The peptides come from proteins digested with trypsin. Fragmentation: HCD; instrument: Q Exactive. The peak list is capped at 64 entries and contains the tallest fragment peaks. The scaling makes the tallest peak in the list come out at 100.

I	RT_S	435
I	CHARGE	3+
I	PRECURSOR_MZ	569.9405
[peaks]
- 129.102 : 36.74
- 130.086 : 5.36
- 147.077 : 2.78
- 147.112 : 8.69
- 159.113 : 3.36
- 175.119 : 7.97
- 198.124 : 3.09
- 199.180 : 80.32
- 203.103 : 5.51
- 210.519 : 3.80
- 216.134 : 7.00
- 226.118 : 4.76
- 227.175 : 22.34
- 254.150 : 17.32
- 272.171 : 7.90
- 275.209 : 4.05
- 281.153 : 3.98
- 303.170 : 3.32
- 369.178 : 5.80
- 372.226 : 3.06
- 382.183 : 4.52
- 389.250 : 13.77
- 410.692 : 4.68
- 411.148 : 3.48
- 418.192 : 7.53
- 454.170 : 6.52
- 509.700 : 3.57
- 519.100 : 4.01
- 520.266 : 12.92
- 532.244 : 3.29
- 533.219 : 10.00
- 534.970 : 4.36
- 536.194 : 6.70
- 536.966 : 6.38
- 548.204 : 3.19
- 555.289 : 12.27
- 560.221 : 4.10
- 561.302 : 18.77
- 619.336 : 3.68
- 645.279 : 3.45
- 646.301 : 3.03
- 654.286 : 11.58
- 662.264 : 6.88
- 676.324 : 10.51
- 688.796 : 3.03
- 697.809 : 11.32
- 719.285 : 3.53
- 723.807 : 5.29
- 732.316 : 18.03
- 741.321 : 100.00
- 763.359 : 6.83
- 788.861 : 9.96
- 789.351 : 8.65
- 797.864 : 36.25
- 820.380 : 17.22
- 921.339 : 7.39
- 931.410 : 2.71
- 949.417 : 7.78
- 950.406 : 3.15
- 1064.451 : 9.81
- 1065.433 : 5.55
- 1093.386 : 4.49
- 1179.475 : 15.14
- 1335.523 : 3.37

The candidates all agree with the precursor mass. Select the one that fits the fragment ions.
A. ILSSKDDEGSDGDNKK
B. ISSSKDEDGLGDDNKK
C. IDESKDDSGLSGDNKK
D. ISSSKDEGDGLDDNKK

A. The counts of b and y ions that match are 18 for A, 5 for B, 6 for C and 4 for D.

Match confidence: 99%
Peak identities:
ion	m/z
y1-H2O	129.102
y1-NH3	130.086
y1	147.112
internal-SK-H2O	198.124
a2	199.180
internal-SK	216.134
b2	227.175
y2	275.209
y5 2+	281.153
y3-NH3	372.226
y7 2+	382.183
y3	389.250
y8 2+	410.692
internal-SSKD	418.192
y15 3+	532.244
y5	561.302
y12-H2O 2+	645.279
y12 2+	654.286
y6	676.324
y13-H2O 2+	688.796
y13 2+	697.809
y14-H2O 2+	732.316
y14 2+	741.321
y7	763.359
y15-H2O 2+	788.861
y15-NH3 2+	789.351
y15 2+	797.864
y8	820.380
y9-H2O	931.410
y9	949.417
y10	1064.451
y11	1179.475